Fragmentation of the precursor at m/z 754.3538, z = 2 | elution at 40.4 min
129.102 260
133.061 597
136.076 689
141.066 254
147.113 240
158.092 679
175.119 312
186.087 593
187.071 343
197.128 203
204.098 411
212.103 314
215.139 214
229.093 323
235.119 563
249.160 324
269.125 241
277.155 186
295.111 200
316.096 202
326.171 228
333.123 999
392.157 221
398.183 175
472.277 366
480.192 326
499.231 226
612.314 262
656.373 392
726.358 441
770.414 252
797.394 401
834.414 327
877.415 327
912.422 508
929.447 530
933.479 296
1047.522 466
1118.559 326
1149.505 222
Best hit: NAM[+15.9949]FVPHYTLNAN
Conf.: near certain, 99%
PTMs: oxidation on M3; Molecular formula: C67H98N18O20S; Calculated monoisotopic mass: 1506.6925 Da; Precursor mass error: +0.3 ppm; Intensity explained: 58%; Measured neutral mass: 1506.693 Da; Order taken from the database: N1-A2, P6-N11
Peak assignments:
133.061 y1
136.076 imm. Y
158.092 a2
186.087 b2
187.071 y2-NH3
197.128 VP internal
204.098 y2
215.139 TL internal
235.119 PH internal
269.125 b3-CH4SO
295.111 M[+15.9949]F internal
316.096 b3-NH3
333.123 b3
398.183 b7-H2O 2+
480.192 b4
499.231 PHYT internal
612.314 b6-CH4SO
726.358 PHYTLN internal
912.422 y8-NH3
929.447 y8

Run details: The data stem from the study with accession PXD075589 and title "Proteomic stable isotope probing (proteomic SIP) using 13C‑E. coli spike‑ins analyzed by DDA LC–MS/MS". Experimental condition: organism: mouse gut microbiome with Escherichia coli spike-in; material: feces peptides spiked with E. coli peptides; treatment: 13C-labeled E. coli peptide spike-in; dose: 2 atom% 13C. Protease: trypsin. The measurements used Orbitrap Fusion as the mass spectrometer and HCD for fragmentation.